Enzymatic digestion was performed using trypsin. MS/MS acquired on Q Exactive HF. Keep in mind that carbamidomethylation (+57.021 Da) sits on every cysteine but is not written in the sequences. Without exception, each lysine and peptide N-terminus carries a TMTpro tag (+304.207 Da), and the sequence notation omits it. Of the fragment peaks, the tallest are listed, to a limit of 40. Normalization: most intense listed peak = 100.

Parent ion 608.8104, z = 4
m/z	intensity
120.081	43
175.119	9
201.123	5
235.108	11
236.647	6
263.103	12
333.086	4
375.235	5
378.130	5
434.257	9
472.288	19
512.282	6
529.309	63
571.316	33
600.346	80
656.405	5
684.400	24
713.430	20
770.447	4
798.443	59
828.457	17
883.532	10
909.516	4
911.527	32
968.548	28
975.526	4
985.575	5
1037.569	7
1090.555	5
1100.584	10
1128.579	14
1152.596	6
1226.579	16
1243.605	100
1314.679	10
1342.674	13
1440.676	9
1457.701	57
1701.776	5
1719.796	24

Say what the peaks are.
120.081 is imm. F; 175.119 is y1; 201.123 is SI internal; 235.108 is DF-CO internal; 236.647 is y4++; 263.103 is DF internal; 333.086 is GCD internal; 375.235 is y3; 378.130 is DFD internal; 434.257 is b1; 472.288 is y4; 512.282 is y5-NH3; 529.309 is y5; 571.316 is b2; 600.346 is y6; 656.405 is a3; 684.400 is b3; 713.430 is y7; 770.447 is a4; 798.443 is b4; 828.457 is y8; 883.532 is a5; 911.527 is b5; 968.548 is b6; 975.526 is y9; 1090.555 is y10; 1100.584 is a7; 1128.579 is b7; 1226.579 is b8-NH3; 1243.605 is b8; 1314.679 is a9; 1342.674 is b9; 1440.676 is b10-NH3; 1457.701 is b10; 1701.776 is b12-H2O; 1719.796 is b12

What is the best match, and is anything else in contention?
EHINLGCDVDFDIAGPSIR
Est. probability: 0.99

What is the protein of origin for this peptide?
Non-selective voltage-gated ion channel VDAC1 (Vdac1, Q9Z2L0), residues 121 to 139.

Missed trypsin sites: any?
Zero missed sites.

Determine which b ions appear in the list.
b1, b2, b3, b4, b5, b6, b7, b8, b9, b10 and b12.

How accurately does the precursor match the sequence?
That is an error of -0.1 ppm, since the calculated m/z is 608.8104.